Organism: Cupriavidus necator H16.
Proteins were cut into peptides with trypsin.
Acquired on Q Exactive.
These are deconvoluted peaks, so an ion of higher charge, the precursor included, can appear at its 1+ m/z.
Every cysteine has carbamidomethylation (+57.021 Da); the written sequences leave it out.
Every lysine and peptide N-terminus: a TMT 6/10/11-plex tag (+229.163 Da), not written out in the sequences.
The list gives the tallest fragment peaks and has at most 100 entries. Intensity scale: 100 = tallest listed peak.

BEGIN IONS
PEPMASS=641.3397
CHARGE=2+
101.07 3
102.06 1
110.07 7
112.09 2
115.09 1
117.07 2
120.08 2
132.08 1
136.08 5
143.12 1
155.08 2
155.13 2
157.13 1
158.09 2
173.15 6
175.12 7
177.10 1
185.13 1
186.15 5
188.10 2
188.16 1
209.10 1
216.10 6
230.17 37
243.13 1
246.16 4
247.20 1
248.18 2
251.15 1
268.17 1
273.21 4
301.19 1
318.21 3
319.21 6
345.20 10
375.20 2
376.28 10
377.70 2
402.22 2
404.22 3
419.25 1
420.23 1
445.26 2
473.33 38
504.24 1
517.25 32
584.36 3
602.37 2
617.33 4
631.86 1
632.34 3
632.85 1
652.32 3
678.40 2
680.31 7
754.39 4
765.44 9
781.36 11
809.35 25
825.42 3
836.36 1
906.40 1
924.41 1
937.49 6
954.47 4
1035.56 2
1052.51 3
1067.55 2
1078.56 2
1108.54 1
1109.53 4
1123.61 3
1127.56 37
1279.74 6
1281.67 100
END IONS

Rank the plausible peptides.
DGDYEPK
How sure: confident
Competing matches: none close

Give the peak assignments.
- imm. E, 102.06
- imm. Y, 136.08
- tag ion, 230.17
- b1, 345.20
- y1, 376.28
- b2, 402.22
- y2, 473.33
- b3, 517.25
- y3-H2O, 584.36
- y3, 602.37
- precursor-H2O++, 632.34
- a4, 652.32
- b4, 680.31
- y4, 765.44
- a5, 781.36
- b5, 809.35
- b6, 906.40
- y6, 937.49
- precursor, 1281.67

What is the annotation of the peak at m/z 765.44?
Peak m/z 765.44 -> y4: the last 4 residues (YEPK), charge 1+.

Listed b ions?
b1, b2, b3, b4, b5 and b6.

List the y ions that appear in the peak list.
y1, y2, y3, y4 and y6.

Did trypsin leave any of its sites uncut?
None were missed.